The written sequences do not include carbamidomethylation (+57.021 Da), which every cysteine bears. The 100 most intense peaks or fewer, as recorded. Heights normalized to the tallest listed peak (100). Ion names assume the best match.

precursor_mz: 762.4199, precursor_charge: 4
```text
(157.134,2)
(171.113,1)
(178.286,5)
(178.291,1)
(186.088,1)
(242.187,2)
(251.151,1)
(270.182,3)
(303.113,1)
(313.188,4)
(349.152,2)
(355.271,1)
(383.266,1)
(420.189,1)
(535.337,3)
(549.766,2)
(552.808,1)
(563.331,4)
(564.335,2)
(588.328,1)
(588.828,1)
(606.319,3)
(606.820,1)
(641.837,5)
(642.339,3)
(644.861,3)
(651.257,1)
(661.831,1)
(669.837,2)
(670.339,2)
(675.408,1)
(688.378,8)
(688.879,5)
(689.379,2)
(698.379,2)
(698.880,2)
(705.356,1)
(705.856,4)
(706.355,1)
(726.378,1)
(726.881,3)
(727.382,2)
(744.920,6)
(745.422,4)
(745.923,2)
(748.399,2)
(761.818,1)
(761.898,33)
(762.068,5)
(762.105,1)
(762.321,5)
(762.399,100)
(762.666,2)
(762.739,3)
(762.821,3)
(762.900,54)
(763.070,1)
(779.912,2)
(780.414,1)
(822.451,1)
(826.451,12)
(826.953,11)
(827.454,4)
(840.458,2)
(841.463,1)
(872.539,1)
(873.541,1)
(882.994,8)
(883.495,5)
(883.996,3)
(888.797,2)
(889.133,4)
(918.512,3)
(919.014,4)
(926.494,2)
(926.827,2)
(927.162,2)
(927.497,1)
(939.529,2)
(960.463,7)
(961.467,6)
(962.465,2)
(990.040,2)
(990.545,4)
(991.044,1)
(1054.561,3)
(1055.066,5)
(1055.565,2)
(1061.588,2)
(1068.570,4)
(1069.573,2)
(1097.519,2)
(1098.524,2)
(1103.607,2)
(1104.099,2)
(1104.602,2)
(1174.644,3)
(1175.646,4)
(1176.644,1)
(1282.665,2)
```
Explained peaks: 826.45: y14(2+); 826.95: y14(2+)+i; 688.38: y12(2+); 882.99: y15(2+); 744.92: y13(2+); 883.50: y15(2+)+i; 688.88: y12(2+)+i; 1055.07: y18(2+)+i; 827.45: y14(2+)+2i; 745.42: y13(2+)+i; 919.01: y16(2+)+i; 990.55: y8; 1068.57: b12; 889.13: y25(3+)+i; 1054.56: y18(2+); 270.18: b3; 918.51: y16(2+); 644.86: y11(2+); 884.00: y15(2+)+2i; 1069.57: b12+i; 242.19: a3; 745.92: y13(2+)+2i; 926.83: y26(3+)+i; 990.04: y17(2+); 888.80: y25(3+); 1055.57: y18(2+)+2i; 1061.59: y9; 926.49: y26(3+); 840.46: b10; 1282.67: b14; 939.53: b11; 927.16: y26(3+)+2i; 689.38: y12(2+)+2i; 171.11: b2; 927.50: y26(3+)+3i; 383.27: b4; 251.15: int(HL); 841.46: b10+i; 355.27: a4; 822.45: b10-18; 675.41: y5
Peptide: VAVIGGGNTAVEE(me)ALYLSNIASEVHLIHR
Confidence in the match: good, 90%
PTMs: methylation on E13; Molecular formula: C135H220N38O42; Theoretical neutral mass: 3045.6247 Da; Precursor error: +8.4 ppm; Share of listed intensity explained: 30%; Bond coverage: 15 of 28; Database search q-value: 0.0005; Source protein: Thioredoxin reductase (trxB, P0A9P5); Measured neutral mass: 3045.650 Da; Residues whose order the peaks leave open: V1-A2, G5-A10, N19-I20, S22-V24, H25-R29

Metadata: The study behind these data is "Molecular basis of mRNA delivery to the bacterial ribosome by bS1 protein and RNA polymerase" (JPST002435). Biological source: Escherichia coli. Recorded for this sample: fraction: peptide SEC fraction 5. Protein cleavage by trypsin. The fragmentation method was HCD, and the measurements were made on Orbitrap Fusion Lumos.